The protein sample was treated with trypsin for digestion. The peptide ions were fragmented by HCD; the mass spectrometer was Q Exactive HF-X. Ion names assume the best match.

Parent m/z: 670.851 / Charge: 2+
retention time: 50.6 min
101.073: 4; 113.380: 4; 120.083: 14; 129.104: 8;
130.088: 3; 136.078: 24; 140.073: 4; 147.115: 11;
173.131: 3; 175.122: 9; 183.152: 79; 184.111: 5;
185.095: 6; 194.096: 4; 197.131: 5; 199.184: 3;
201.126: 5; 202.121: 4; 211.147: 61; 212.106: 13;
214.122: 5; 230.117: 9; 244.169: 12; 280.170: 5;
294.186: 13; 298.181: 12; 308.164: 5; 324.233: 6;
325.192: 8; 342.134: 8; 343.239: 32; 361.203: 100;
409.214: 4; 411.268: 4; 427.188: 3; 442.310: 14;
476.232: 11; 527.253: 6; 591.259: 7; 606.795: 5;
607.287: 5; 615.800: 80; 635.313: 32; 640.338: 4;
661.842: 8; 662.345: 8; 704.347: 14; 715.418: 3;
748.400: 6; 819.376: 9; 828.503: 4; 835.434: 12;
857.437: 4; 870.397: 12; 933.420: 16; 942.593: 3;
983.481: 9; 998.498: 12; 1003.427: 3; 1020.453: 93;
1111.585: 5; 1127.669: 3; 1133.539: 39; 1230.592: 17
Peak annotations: 147.115 (y1), 294.186 (y2), 409.214 (y3), 635.313 (y5), 748.400 (y6), 835.434 (y7), 998.498 (y8), 1111.585 (y9), 230.117 (b2), 129.104 (y1-H2O), 130.088 (y1-NH3), 212.106 (b2-H2O), 325.192 (b3-H2O), 101.073 (a1), 202.121 (a2), 661.842 (p-H2O^2+), 120.083 (immonium F), 136.078 (immonium Y), 662.345 (p-H2O^2+ iso1)
Hits:
1) QTIYSLPEDFK (secure)
PTMs: none
Calculated monoisotopic mass: 1339.6660 Da
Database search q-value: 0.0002
Observed mass: 1339.687 Da